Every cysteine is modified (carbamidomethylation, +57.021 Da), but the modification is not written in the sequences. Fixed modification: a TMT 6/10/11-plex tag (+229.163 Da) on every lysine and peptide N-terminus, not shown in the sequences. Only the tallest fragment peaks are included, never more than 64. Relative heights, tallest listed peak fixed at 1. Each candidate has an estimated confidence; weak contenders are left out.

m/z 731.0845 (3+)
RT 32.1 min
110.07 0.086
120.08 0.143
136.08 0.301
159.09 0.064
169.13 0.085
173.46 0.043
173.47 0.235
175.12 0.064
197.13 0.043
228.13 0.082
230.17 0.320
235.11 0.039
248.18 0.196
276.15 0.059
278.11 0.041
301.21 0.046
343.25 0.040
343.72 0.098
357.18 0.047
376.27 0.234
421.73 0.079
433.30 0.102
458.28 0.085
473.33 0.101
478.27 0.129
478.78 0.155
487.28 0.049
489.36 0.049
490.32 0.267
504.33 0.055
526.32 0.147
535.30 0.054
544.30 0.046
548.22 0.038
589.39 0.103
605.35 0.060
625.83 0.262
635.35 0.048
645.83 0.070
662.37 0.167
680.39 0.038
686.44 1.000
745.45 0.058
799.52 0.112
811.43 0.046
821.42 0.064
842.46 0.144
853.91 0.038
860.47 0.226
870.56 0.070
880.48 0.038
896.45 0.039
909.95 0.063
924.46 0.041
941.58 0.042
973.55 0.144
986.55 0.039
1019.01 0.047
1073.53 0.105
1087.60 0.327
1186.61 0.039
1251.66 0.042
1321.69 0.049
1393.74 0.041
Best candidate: IDFGPTLNYAALPVNK
Reliability: 99%
PTMs: only the fixed ones; Elemental formula: C97[13C]8H165N21[15N]2O27; Mass error: -6.3 ppm; Source protein: PH domain-containing protein (CTHT_0009680, G0S0E0); Species: Chaetomium thermophilum; Measured neutral mass: 2190.232 Da; Order not shown by the fragments: P5-T6, Y9-A10
Identified fragments: y1 376.27 | y2 490.32 | y3 589.39 | y4 686.44 | y4^2+ 343.72 | y5 799.52 | y6 870.56 | b1 343.25 | b2 458.28 | b3 605.35 | b4 662.37 | b6 860.47 | b7 973.55 | b8 1087.60 | b10 1321.69 | b6-H2O 842.46 | int PV-CO 169.13 | int PV 197.13 | int LN 228.13 | int YA 235.11 | int NY 278.11 | imm. F 120.08 | imm. Y 136.08 | intact tag 230.17

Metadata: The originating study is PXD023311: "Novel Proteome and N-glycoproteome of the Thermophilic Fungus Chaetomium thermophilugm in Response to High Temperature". Sample origin: Thermochaetoides thermophila. Sample details: strain: CGMCC 3.17990; material: mycelium; medium: CCM medium; time: 3 days growth; temperature: 30, 50 and 55 °C mixed in one TMT set; fraction: 3. The digest was prepared with trypsin. Tandem mass spectra were obtained on Q Exactive Plus by means of HCD fragmentation.